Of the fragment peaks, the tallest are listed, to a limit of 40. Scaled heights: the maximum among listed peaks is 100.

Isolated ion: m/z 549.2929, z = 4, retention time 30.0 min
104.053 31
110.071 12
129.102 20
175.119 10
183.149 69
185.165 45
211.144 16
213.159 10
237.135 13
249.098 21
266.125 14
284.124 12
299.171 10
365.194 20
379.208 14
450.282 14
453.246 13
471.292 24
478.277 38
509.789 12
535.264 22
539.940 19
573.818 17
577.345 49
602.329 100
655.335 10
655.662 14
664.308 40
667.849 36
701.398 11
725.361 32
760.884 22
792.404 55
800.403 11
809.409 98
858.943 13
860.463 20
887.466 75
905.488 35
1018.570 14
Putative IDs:
1. VIQHVPADMGGALLKETMQR, probability 99%
Mods: none; Matched intensity: 77%; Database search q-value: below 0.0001; Protein match: HNH Cas9-type domain-containing protein (Amuc_2010, B2UP49); Neutral mass: 2193.142 Da; Residues whose order the peaks leave open: V1-I2, Q3-H4, G11-A12, T17-Q19
Ion assignments: 602.329: y11++, 809.409: y15++, 792.404: y6, 577.345: b5, 185.165: a2, 664.308: y5, 478.277: b4, 667.849: y12++, 905.488: y7, 725.361: y13++, 104.053: M immonium, 535.264: y4, 760.884: y14++, 365.194: int. QHV, 860.463: b8, 539.940: y15+++, 573.818: y10++, 379.208: int. IQH, 266.125: int. QH, 450.282: a4, 1018.570: y8, 237.135: int. HV, 858.943: y16++, 453.246: y7++, 110.071: H immonium, 509.789: y8++, 284.124: int. PAD, 800.403: y15-H2O++, 213.159: b2, 175.119: y1, 299.171: int. GGAL

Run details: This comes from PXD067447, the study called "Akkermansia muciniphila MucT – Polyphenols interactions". The analysed material came from Akkermansia muciniphila ATCC BAA-835. Recorded for this sample: strain: MucT (ATCC BAA-835); material: cells; medium: basal medium; treatment: vehicle control; time: 12 h. enzyme=trypsin. Precursors were fragmented using HCD; instrument: Orbitrap Exploris 480.